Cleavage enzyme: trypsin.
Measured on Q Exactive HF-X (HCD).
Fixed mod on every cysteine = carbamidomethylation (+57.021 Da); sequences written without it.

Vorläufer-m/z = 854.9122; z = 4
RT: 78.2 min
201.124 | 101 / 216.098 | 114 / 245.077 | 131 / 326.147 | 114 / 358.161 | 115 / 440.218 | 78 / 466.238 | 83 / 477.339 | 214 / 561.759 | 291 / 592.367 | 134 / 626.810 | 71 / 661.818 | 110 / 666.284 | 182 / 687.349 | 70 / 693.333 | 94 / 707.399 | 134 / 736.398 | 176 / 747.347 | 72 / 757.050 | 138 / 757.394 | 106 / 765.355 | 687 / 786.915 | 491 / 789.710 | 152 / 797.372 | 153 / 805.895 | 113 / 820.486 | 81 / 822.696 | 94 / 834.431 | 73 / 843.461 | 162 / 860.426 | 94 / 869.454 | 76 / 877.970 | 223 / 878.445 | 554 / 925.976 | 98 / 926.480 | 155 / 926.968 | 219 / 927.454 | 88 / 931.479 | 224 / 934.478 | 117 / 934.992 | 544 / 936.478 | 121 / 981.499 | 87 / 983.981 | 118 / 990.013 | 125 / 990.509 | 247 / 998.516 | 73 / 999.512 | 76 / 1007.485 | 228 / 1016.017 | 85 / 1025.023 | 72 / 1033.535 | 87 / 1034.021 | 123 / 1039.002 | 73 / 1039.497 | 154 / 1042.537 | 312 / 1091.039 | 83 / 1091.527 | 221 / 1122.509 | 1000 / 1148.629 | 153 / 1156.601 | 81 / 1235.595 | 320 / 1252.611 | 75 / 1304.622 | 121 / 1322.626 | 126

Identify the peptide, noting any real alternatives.
TSHPQDVIEDLSQNS[Phospho]ITGEHSQLLDDGHK[Label:2H(4)]K[Label:2H(4)]
How sure: confident

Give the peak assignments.
201.124 internal LS, 216.098 internal SQ, 245.077 internal ED, 326.147 b3, 358.161 internal IED, 440.218 internal PQDV, 477.339 y4, 561.759 b10^2+, 592.367 y5, 661.818 b12^2+, 666.284 b6, 707.399 y6, 736.398 y13^2+, 747.347 b7-H2O, 765.355 b7, 786.915 y14^2+, 820.486 y7, 843.461 y15^2+, 860.426 b8-H2O, 877.970 y16-H3PO4^2+, 878.445 b8, 926.968 y16^2+, 934.992 y17-H3PO4^2+, 983.981 y17^2+, 1007.485 b9, 1039.002 y18-H2O^2+, 1039.497 y18-NH3^2+, 1042.537 y19-H3PO4^2+, 1091.527 y19^2+, 1122.509 b10, 1156.601 y21-H3PO4^2+, 1235.595 b11, 1304.622 b12-H2O, 1322.626 b12

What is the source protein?
Solute carrier family 12 member 6 (SLC12A6, Q9UHW9), residues 82 to 111.

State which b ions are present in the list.
b3, b6, b7, b8, b9, b10, b11 and b12.

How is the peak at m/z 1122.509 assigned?
What appears at m/z 1122.509 is b10, namely the first 10 residues (TSHPQDVIED), charge 1+.

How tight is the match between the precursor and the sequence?
Against the calculated m/z of 854.9106, the error is +1.9 ppm.